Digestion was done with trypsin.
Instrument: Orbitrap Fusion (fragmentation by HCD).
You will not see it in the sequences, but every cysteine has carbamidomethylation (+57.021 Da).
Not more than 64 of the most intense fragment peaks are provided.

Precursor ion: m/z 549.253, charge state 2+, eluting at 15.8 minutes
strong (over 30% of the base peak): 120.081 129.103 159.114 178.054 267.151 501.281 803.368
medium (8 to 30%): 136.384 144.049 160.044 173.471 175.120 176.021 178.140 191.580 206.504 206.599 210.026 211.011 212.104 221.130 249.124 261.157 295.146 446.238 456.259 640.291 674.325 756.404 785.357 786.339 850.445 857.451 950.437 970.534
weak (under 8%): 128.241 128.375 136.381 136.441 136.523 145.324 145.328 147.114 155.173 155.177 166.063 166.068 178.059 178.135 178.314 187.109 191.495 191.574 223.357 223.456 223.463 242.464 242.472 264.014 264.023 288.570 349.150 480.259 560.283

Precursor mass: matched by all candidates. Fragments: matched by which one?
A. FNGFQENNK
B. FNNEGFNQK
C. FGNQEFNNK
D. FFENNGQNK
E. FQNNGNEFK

Option D: FFENNGQNK. For the b and y ions, the match counts are 3 for A, 2 for B, 3 for C, 8 for D and 2 for E.

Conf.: 99%
Fragment assignments:
y1 147.114
y2 261.157
y4 446.238
y5 560.283
y6 674.325
y7 803.368
y8 950.437
b2 295.146
y1-H2O 129.103
y7-H2O 785.357
y7-NH3 786.339
a2 267.151
imm(F) 120.081